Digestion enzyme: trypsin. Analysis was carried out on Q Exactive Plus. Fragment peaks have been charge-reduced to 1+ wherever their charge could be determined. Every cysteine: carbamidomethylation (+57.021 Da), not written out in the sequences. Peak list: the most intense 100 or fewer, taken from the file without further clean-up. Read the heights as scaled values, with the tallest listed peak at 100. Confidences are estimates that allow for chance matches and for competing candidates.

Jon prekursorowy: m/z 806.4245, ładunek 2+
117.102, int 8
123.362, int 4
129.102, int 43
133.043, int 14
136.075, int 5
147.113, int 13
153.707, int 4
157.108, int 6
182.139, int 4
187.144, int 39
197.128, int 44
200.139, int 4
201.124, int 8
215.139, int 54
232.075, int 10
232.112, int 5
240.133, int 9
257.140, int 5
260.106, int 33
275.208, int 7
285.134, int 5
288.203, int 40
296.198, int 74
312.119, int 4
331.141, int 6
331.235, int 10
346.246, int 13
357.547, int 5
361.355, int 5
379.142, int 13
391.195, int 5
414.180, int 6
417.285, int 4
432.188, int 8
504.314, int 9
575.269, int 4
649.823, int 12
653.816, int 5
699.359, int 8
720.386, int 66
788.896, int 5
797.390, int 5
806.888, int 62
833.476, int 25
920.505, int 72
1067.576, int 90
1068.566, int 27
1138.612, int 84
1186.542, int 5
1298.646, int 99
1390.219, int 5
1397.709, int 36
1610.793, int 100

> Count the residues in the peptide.
Peptide length = 15 residues.

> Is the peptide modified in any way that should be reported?
Negative.

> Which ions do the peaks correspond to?
147.11 = y1, 275.21 = y2, 346.25 = y3, 417.29 = y4, 504.31 = y5, 720.39 = y7, 833.48 = y8, 920.51 = y9, 1067.58 = y10, 1138.61 = y11, 1298.65 = y12, 649.82 = y12^2, 1397.71 = y13, 699.36 = y13^2, 215.14 = b2, 129.10 = y1-H2O, 197.13 = b2-H2O, 296.20 = b3-H2O, 187.14 = a2, 200.14 = internal AK, 201.12 = internal TV, 232.08 = internal CA, 232.11 = internal VC-CO, 260.11 = internal VC, 379.14 = internal CAF, 133.04 = C(cam) immonium

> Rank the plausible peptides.
LTVCAFSISESAAKK
Assignment confidence: 99%